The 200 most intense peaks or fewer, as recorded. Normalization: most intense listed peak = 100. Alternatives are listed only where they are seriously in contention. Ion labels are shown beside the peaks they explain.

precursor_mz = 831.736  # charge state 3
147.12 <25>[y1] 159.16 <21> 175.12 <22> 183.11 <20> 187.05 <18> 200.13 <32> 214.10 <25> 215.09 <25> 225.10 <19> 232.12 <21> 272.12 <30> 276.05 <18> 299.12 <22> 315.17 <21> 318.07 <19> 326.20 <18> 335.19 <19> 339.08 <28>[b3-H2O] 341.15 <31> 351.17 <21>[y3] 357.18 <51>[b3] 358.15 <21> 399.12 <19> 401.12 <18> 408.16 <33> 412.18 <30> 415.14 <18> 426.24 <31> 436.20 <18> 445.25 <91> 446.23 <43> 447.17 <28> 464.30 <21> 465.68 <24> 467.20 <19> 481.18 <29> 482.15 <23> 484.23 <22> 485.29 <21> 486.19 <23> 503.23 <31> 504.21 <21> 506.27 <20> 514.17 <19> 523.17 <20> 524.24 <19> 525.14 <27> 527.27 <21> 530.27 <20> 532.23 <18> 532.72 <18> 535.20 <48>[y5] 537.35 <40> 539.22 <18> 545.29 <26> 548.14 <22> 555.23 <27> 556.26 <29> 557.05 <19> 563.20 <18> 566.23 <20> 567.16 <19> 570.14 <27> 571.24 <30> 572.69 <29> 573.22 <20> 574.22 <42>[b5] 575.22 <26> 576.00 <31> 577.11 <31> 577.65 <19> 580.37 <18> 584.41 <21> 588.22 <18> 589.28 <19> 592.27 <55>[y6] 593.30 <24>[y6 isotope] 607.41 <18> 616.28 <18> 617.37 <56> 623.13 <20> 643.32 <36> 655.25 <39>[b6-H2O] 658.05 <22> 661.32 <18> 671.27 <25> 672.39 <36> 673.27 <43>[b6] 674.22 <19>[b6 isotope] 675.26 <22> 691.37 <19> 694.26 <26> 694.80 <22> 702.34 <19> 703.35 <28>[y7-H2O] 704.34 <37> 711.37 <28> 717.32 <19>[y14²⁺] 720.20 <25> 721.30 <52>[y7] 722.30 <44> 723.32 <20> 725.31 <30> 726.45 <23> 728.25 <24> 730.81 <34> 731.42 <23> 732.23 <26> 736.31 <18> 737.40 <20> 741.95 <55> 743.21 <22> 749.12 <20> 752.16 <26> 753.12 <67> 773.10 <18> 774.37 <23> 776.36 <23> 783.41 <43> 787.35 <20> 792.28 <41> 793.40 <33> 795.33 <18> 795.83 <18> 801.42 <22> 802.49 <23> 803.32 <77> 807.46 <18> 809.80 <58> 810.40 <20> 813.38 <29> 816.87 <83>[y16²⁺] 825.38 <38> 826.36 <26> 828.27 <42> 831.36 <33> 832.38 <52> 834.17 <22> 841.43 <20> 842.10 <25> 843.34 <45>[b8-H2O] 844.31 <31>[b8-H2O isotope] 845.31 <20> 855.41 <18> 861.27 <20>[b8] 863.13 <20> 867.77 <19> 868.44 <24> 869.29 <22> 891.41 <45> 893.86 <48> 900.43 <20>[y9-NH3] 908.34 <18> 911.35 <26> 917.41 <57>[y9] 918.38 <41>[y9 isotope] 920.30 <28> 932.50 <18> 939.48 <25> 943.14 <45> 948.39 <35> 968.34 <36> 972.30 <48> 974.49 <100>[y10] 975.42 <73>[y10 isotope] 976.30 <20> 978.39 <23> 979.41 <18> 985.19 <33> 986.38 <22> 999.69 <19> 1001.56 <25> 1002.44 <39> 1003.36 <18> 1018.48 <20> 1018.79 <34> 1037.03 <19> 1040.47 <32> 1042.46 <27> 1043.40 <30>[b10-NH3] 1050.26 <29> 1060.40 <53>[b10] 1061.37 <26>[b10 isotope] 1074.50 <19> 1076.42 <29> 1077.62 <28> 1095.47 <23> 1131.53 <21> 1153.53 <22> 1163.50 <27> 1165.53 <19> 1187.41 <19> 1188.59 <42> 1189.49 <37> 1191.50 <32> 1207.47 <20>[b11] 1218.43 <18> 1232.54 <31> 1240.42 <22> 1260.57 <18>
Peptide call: C(cam)PVC(cam)GVSTAQFVNVGPVEGPSGFK
Chance of being right: 0.99
Could also be: -
Modifications: carbamidomethylation on C1 and carbamidomethylation on C4 | Theoretical neutral mass: 2492.1828 Da | Bond coverage: 13 of 23 | Order not fixed by the main ion series: C1-V3, C4-G5, S7-T8, A9-Q10, V12-V14, P16-V17, P20-S21, G22-F23

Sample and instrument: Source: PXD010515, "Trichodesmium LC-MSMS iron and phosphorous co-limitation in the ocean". The analysed material came from Trichodesmium erythraeum IMS101. Sample conditions: strain: IMS101. enzyme=trypsin. Instrument used: Orbitrap Fusion. The fragment scans are low resolution (about ±0.5 m/z).